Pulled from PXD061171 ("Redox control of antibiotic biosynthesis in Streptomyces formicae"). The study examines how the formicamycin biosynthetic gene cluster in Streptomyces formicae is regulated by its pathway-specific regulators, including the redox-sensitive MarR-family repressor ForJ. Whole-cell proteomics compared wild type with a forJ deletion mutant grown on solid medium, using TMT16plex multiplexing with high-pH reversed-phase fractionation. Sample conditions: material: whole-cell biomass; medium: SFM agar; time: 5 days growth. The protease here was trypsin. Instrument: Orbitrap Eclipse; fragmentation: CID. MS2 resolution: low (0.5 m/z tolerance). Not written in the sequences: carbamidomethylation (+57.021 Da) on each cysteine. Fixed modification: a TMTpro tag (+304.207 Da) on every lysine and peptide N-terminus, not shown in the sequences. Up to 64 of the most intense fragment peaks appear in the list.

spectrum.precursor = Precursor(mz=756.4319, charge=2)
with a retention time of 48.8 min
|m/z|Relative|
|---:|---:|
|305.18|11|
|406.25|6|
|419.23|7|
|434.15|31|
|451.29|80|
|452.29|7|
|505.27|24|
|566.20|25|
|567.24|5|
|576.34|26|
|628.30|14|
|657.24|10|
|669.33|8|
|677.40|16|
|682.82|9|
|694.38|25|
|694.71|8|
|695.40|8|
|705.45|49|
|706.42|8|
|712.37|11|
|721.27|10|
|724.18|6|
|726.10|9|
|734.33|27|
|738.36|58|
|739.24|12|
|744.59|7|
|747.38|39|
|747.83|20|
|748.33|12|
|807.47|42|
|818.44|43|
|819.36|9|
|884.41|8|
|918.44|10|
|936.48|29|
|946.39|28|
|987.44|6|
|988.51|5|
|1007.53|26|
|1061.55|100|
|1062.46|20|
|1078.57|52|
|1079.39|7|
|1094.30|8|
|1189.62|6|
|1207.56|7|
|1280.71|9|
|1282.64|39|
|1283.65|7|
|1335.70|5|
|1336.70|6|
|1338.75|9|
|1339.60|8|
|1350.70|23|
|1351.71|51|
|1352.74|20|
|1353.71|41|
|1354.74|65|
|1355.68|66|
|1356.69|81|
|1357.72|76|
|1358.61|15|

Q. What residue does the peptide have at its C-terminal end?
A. Lysine, K.

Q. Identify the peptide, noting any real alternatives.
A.
* EAAEIQDK, confident

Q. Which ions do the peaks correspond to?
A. a1 = 406.25, b1 = 434.15, y1 = 451.29, y1 isotope = 452.29, b2 = 505.27, y2 = 566.20, y2 isotope = 567.24, b3 = 576.34, y3-NH3 or a4 = 677.40, y3 = 694.38, b4 = 705.45, b4 isotope = 706.42, precursor-H2O²⁺ = 747.38, y4 = 807.47, b5 = 818.44, b5 isotope = 819.36, y5-H2O or a6 = 918.44, y5 = 936.48, b6 = 946.39, y6 = 1007.53, b7 = 1061.55, b7 isotope = 1062.46, y7 = 1078.57, y7 isotope = 1079.39

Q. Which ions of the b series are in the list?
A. b1, b2, b3, b4, b5, b6 and b7.

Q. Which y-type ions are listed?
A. y1, y2, y3, y4, y5, y6 and y7.

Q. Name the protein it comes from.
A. Putative ATP/GTP-binding protein (KY5_1502c, A0A291Q429), residues 270 to 277; number of other genes with the same peptide: 1.